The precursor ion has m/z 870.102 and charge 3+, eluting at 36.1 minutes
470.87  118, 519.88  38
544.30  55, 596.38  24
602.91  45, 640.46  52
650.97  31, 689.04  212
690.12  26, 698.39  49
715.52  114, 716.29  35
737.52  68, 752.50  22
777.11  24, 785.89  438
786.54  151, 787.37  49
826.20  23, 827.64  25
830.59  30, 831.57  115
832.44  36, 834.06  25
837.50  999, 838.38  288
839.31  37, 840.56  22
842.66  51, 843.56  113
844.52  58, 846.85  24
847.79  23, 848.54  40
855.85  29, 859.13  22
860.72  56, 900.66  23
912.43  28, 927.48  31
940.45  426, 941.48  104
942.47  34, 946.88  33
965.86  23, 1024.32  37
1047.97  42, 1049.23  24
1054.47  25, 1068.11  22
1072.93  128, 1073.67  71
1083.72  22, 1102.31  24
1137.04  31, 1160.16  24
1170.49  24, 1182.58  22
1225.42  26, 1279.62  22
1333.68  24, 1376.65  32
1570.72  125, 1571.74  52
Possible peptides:
1. (tmt)-DAPAMRS(ph)PPPPPASAASPPESLR	0.95
PTMs: a TMT 6/10/11-plex tag on the N-terminus and phosphorylation on S7; Monoisotopic mass: 2607.2719 Da; Intensity explained: 59%; Protein's organism: Mus musculus; Stretches of unproven order: D1-M5, R6-S7, P12-S14, A15-S17, P18-R23
Peak labels: 470.87 [b7-H3PO4^2+], 640.46 [y13^2+], 689.04 [y14^2+], 698.39 [y6], 715.52 [b5], 737.52 [y15^2+], 785.89 [y16^2+], 837.50 [p-H3PO4^3+], 843.56 [a6], 927.48 [y9], 940.45 [b7-H3PO4], 941.48 [b7-H3PO4 13C], 1083.72 [y22-H3PO4^2+], 1182.58 [y12], 1279.62 [y13], 1376.65 [y14], 1570.72 [y16], 1571.74 [y16 13C]

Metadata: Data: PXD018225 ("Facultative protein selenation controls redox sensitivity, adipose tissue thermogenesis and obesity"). The sample was sourced from Mus musculus. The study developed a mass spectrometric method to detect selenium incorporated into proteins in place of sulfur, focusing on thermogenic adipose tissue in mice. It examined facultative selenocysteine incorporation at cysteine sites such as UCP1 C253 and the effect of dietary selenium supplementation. Proteolysis: trypsin. Precursors were fragmented using CID; instrument: LTQ Orbitrap Velos. MS2 resolution: low (0.5 m/z tolerance).